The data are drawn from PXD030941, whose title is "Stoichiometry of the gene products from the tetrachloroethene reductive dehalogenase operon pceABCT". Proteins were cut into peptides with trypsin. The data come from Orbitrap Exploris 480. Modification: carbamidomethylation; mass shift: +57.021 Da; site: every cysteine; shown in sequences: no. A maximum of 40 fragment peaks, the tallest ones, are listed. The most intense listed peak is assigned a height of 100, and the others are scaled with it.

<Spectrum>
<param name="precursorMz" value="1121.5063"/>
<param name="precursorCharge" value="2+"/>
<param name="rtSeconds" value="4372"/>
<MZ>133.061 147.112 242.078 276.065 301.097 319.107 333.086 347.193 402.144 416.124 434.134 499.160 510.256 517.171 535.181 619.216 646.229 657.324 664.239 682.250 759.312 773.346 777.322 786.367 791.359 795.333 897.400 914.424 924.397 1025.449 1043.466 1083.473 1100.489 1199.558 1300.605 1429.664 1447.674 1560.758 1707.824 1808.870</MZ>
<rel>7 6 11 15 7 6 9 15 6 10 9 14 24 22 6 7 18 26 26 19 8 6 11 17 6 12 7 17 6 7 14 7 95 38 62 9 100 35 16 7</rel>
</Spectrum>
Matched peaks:
y(1) +K: 147.112
y(3) +AE: 347.193
y(4) +Y: 510.256
y(5) +F: 657.324
y(6) +E: 786.367
y(7) +Q: 914.424
y(9) +GE: 1100.489
y(11) +TV: 1300.605
y(12) +F: 1447.674
y(13) +I: 1560.758
y(14) +F: 1707.824
y(15) +T: 1808.870
b(2) +DC: 276.065
b(3) +G: 333.086
b(4) +T: 434.134
b(5) +T: 535.181
b(6) +F: 682.250
b(7) +I: 795.333
y(7)-NH3: 897.400
y(12)-H2O: 1429.664
b(4)-H2O: 416.124
b(5)-H2O: 517.171
b(6)-H2O: 664.239
b(7)-H2O: 777.322
b(8)-H2O: 924.397
b(9)-H2O: 1025.449
CGT-H2O internal: 301.097
CGT internal: 319.107
Best hit: DCGTTFIFTVGEQEFYAEK (confidence 0.99)
Calculated monoisotopic mass: 2240.9936 Da
Mass error: +2.0 ppm
Matched intensity: 81%
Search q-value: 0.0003
Measured neutral mass: 2240.998 Da